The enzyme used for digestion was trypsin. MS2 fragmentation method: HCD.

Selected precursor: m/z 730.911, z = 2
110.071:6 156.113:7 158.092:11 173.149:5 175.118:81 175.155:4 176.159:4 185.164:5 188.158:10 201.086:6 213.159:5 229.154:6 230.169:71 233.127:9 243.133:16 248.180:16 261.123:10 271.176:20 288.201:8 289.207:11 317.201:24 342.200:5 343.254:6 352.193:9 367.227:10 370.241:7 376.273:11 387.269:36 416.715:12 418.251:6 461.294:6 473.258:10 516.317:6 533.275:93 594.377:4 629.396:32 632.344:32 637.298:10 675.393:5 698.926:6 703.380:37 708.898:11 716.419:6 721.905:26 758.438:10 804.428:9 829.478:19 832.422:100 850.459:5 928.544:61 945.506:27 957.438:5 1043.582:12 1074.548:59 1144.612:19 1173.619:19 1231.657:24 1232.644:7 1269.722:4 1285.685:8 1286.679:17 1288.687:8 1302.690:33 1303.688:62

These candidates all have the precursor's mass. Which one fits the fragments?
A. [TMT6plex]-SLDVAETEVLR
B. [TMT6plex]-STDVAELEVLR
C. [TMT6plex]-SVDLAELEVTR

Answer: B, [TMT6plex]-STDVAELEVLR. Tally of matched b and y ions: 10 for A, 18 for B and 4 for C.

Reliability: 0.99
Peak identities:
175.118,y1
288.201,y2
387.269,y3
516.317,y4
629.396,y5
758.438,y6
829.478,y7
928.544,y8
1144.612,y10
317.201,b1
418.251,b2
533.275,b3
632.344,b4
703.380,b5
832.422,b6
945.506,b7
1074.548,b8
1173.619,b9
158.092,y1-NH3
271.176,y2-NH3
370.241,y3-NH3
289.207,a1
804.428,a6
721.905,precursor-H2O²⁺
185.164,VL-CO internal
201.086,AE internal
213.159,VL internal
243.133,EL internal
342.200,LEV internal
230.169,tag ion